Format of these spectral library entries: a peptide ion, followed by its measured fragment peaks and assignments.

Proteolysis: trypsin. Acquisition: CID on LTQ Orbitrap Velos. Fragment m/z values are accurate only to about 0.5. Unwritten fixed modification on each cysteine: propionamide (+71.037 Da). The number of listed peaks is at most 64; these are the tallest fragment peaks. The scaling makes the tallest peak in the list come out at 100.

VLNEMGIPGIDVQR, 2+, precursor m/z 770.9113
402.23/2 y3
454.22/2
517.24/8 y4
553.32/2
587.33/2 b5
604.30/4
605.32/2
627.27/4 b6-NH3
641.20/2
644.35/4 b6
664.58/5
687.34/2 y6
702.42/2
710.32/3
712.45/5
715.37/3
722.33/2
723.46/2
727.50/2
729.35/4 a7
733.43/3
734.51/2
738.72/2
739.60/6
740.39/42 b7-NH3
741.43/3 b7-NH3 isotope
752.41/4
753.38/4
757.34/19 b7
758.45/3 b7 isotope
760.65/2
761.63/5
784.43/100 y7
785.44/11 y7 isotope
825.37/4
834.34/3
837.45/3 b8-NH3
854.57/2 b8
897.52/3 y8
905.66/4
911.61/4
912.47/2
915.27/2
954.54/14 y9
955.60/2 y9 isotope
964.05/8
964.98/3
977.89/3
988.37/9
989.40/3
1001.62/19
1002.33/19
1003.52/2
1024.46/6 b10
1025.48/2 b10 isotope
1039.53/11
1040.30/3
1082.49/5
1083.30/3
1085.59/4 y10
1086.75/2 y10 isotope
1087.49/7
1088.55/4
1200.57/3
Conf.: firm, 99%

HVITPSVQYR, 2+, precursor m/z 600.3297
209.08/10 a2
237.08/21 b2
238.12/2
314.18/1
332.23/16 b3-H2O
333.24/2
341.23/2
350.23/5 b3
351.23/1 b3 isotope
425.91/1
433.25/6 b4-H2O
434.36/1 b4-H2O isotope
451.27/5 b4
466.29/1 y3
523.03/2
541.94/2
569.20/1
578.47/5
582.43/2
583.42/2
591.12/20 precursor-H2O^2+
591.91/8
749.45/29 y6
750.44/8 y6 isotope
806.54/1
850.51/30 y7
851.49/12 y7 isotope
862.50/1 b8
945.62/1
963.59/100 y8
964.61/42 y8 isotope
1062.66/8 y9
1063.70/4 y9 isotope
Conf.: firm, 99%

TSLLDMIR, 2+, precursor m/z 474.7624
161.04/7 a2
171.08/2 b2-H2O
175.08/5 y1
189.03/18 b2
199.18/2
227.09/2
274.10/2
284.09/40 b3-H2O
285.15/2
288.20/8 y2
302.10/17 b3
371.33/2
380.77/26 y6^2+
387.27/11 a4
389.41/5
397.12/6
415.17/27 b4
417.83/3
419.21/20 y3
420.21/3 y3 isotope
421.32/2
424.28/4 y7^2+
430.06/2
431.13/2
436.58/3
437.31/2
439.21/3
443.86/62
445.03/3
446.14/4
447.12/2
456.15/7
457.09/14
458.20/2
462.80/8
464.66/2
465.82/76 precursor-H2O^2+
502.36/2
512.32/3 b5-H2O
530.32/9 b5
532.42/3
534.28/85 y4
535.25/9 y4 isotope
536.43/2
550.42/4
556.52/2
593.71/2
643.35/2 b6-H2O
644.50/2
647.38/98 y5
648.39/14 y5 isotope
651.39/2
661.37/4 b6
664.46/2
670.69/2
756.47/2 b7-H2O
760.48/100 y6
761.48/17 y6 isotope
774.42/7 b7
777.50/4
778.54/2
801.51/2
829.52/2
847.49/5 y7
Conf.: firm, 99%

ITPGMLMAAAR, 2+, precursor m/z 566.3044
215.11/2 b2
376.19/1
377.19/1
388.26/1
410.39/2
438.36/4
451.10/3
459.25/100 y9^2+
509.84/2
519.31/2
530.33/1
544.24/1
547.47/1
548.40/4
549.40/1
553.69/1
554.54/2
555.59/1
557.06/9 precursor-H2O^2+
557.81/2
598.96/2
613.22/2 b6
632.37/2
664.47/2
680.44/2
685.93/2
689.33/1
702.56/1
741.67/1
752.52/1
753.47/2
754.48/2
819.42/1
820.46/3 y8
876.46/1
917.53/15 y9
918.52/2 y9 isotope
Conf.: firm, 99%